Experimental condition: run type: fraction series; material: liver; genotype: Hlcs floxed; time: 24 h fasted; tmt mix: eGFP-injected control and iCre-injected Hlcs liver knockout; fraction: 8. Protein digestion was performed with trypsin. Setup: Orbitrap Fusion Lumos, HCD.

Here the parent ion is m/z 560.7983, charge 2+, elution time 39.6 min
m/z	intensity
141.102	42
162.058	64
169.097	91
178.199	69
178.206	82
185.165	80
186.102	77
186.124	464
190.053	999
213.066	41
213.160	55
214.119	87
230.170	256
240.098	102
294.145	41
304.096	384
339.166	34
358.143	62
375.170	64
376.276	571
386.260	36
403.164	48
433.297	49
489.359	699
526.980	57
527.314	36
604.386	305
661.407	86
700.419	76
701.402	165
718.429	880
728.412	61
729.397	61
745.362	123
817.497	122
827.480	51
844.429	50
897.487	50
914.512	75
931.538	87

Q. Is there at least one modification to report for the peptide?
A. Yes, it has acetylation on the N-terminus, oxidation on M1 and a TMT 6/10/11-plex tag on K7.

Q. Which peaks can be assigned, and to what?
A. 376.276 y1, 489.359 y2, 604.386 y3, 718.429 y4, 817.497 y5, 931.538 y6, 190.053 b1, 304.096 b2, 403.164 b3, 700.419 y4-H2O, 701.402 y4-NH3, 914.512 y6-NH3, 240.098 b2-CH4SO, 339.166 b3-CH4SO, 162.058 a1, 375.170 a3, 186.124 int(NV-CO), 214.119 int(NV), 230.170 cleaved tag

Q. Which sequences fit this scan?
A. (+42.01)-M(+15.99)NVNDLK(+229.16)
Match confidence: 0.99

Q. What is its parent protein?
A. UDP-N-acetylhexosamine pyrophosphorylase (Uap1, Q91YN5), residues 1 to 7.

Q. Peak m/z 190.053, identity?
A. That's b1 at m/z 190.053, in other words the first residue (M), charge 1+.

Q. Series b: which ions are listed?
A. b1, b2 and b3.